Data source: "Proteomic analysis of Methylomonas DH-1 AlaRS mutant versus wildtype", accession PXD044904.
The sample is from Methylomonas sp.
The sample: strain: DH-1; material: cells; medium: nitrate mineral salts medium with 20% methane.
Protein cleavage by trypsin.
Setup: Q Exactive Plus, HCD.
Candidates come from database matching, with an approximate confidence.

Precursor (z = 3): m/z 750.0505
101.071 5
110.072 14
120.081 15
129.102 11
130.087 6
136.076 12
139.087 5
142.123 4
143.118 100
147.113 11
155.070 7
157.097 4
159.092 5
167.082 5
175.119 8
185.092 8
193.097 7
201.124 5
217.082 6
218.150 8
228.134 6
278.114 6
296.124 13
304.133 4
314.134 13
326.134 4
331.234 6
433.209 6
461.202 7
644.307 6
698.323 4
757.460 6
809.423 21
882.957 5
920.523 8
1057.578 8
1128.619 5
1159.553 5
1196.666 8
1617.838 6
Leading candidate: [Carbamidomethyl]-LPSEFPGTAYAHYANLQLAK
Estimated confidence: doubtful, 35%
Next best: something unlisted (leaning, 65%)
Peak assignments:
101.071 Imm-Q
110.072 Imm-H
120.081 Imm-F
129.102 y1-H2O
130.087 y1-NH3
136.076 Imm-Y
143.118 a1
147.113 y1
157.097 int. PS-CO
167.082 int. PS-H2O
185.092 int. PS
201.124 y2-NH3
217.082 int. SE
218.150 y2
228.134 int. NL
296.124 int. PSE-H2O
314.134 int. PSE
331.234 y3
461.202 int. PSEF
757.460 y7
809.423 y15²⁺
882.957 y16²⁺
920.523 y8
1057.578 y9
1128.619 y10
1617.838 y15